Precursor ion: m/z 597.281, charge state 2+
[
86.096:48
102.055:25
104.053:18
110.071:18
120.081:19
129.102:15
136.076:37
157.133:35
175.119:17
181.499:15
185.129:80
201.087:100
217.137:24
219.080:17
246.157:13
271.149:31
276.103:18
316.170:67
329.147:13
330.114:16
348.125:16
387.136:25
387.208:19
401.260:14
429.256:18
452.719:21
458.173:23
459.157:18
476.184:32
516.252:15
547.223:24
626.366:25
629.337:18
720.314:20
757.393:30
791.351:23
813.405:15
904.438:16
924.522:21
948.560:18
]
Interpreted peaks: 185.129 -> b2, 316.170 -> b3, 429.256 -> b4, 629.337 -> b6, 757.393 -> b7, 904.438 -> b8, 201.087 -> y2-H2O, 547.223 -> y5-H2O, 157.133 -> a2, 401.260 -> a4, 219.080 -> M(ox)A internal, 276.103 -> QM(ox) internal, 329.147 -> AEQ internal, 330.114 -> M(ox)AE-H2O internal, 348.125 -> M(ox)AE internal, 387.208 -> AMIA internal, 476.184 -> AEQM(ox) internal, 86.096 -> L/I immonium, 102.055 -> E immonium, 104.053 -> M immonium
Possible peptides:
- IAMIAEQM(ox)AEA (confidence 0.99)
PTMs: oxidation on M8 | Chemical formula: C49H84N12O18S2 | Theoretical neutral mass: 1192.5468 Da | Backbone bonds with an ion: 6 of 10 | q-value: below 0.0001 | From protein: Ribosomal protein RPL5 (RPL5, A0A125YYH8) | Location: 300-310 | Protein's organism: Toxoplasma gondii | Precursor neutral mass: 1192.547 Da | Order taken from the database: I1-A2, A5-E6, A9-A11

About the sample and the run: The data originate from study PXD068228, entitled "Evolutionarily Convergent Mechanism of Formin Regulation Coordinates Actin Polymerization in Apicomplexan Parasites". Sample source (organism): Toxoplasma gondii ME49. Sample details: strain: ME49; extract: in-gel tryptic digest. Proteolytic enzyme: trypsin. The peptides were measured on Orbitrap Eclipse.